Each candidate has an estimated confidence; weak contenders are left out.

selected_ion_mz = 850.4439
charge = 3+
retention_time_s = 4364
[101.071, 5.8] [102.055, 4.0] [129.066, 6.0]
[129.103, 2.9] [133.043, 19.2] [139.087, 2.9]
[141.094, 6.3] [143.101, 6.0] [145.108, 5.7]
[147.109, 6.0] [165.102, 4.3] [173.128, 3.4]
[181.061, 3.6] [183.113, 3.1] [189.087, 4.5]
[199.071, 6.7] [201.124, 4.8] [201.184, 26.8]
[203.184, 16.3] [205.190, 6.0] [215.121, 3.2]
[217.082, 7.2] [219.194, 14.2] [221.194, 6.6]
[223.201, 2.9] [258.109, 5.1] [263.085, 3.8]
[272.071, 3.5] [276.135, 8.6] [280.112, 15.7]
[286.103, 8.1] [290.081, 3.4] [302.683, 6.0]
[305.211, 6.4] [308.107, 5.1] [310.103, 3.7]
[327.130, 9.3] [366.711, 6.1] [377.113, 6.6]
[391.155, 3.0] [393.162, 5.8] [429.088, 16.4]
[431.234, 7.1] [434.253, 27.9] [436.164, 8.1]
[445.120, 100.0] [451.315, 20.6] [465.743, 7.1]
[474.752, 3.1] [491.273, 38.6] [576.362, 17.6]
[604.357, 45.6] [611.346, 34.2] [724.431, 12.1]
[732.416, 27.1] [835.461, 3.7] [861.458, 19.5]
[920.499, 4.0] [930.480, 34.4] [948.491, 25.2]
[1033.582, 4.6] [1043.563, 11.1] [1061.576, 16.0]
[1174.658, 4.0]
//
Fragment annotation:
451.32: y1 +K(itraq8)
611.35: y2 +C(cam)
724.43: y3 +I
434.25: b1 +(itraq8)-E
491.27: b2 +G
604.36: b3 +I
732.42: b4 +Q
861.46: b5 +E
948.49: b6 +S
1061.58: b7 +L
1174.66: b8 +I
835.46: y4-NH3
930.48: b6-H2O
1043.56: b7-H2O
576.36: a3
920.50: a6
1033.58: a7
173.13: SL-CO internal
183.11: SL-H2O internal
189.09: ES-CO internal
199.07: ES-H2O internal
201.12: SL internal
217.08: ES internal
258.11: QE internal
272.07: EC(cam)-H2O internal
276.14: FQ internal
280.11: C(cam)F-CO internal
290.08: EC(cam) internal
308.11: C(cam)F internal
377.11: SEC(cam) internal
436.16: C(cam)FQ internal
101.07: imm(Q)
102.06: imm(E)
133.04: imm(C(cam))
305.21: cleaved tag
Putative peptide: (itraq8)-EGIQESLISEC(cam)FQIC(cam)K(itraq8)
Assignment confidence: 99%
Modifications: an iTRAQ 8-plex tag on the N-terminus, carbamidomethylation on C11, carbamidomethylation on C15 and an iTRAQ 8-plex tag on K16; Error: -1.1 ppm; Explained intensity: 61%; Backbone bonds with an ion: 11 of 15; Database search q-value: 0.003; Protein: Syntaxin binding protein 5L (Stxbp5l, D3ZU84); Measured neutral mass: 2548.310 Da; Order taken from the database: S9-Q13

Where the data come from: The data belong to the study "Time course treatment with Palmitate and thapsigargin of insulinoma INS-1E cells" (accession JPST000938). Taxonomy: Rattus rattus. Sample conditions: material: INS-1E insulinoma cells; strain: INS-1E. Proteins were digested with trypsin. For these measurements the instrument was LTQ Orbitrap Velos and fragmentation was done by HCD.